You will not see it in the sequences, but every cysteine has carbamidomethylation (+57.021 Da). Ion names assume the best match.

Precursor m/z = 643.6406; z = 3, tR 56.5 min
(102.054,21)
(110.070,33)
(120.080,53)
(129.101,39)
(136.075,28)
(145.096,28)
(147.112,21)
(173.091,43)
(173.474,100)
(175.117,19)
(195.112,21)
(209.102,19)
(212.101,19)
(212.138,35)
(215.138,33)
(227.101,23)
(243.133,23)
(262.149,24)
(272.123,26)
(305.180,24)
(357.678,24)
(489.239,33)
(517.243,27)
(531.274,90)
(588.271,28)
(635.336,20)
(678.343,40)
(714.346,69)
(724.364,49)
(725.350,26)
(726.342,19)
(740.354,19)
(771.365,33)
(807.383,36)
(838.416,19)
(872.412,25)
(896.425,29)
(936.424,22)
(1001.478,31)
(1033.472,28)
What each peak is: 102.054 (Imm-E) | 110.070 (Imm-H) | 120.080 (Imm-F) | 129.101 (y1-H2O) | 147.112 (y1) | 209.102 (y4-NH3++) | 272.123 (b3) | 305.180 (y3) | 517.243 (y9++) | 531.274 (y5) | 678.343 (y6) | 807.383 (y7) | 896.425 (b8) | 936.424 (y8) | 1033.472 (y9)
Call: GDVLLHCTPEEFPESAK
How sure: very strong
PTMs: only the fixed ones | Theoretical neutral mass: 1927.8986 Da | Error: +0.7 ppm | Share of listed intensity explained: 39% | Bonds covered: 8 of 16 | Observed mass: 1927.900 Da | Order not shown by the fragments: G1-V3, L4-T8, P13-E14, S15-A16

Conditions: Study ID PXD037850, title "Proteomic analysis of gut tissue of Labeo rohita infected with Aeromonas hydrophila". Derived from Labeo rohita. Sample details: material: intestine tissue; treatment: vehicle (PBS injection); time: 48 hours post infection. The digesting enzyme was trypsin. The measurements used Orbitrap Fusion as the mass spectrometer and HCD for fragmentation.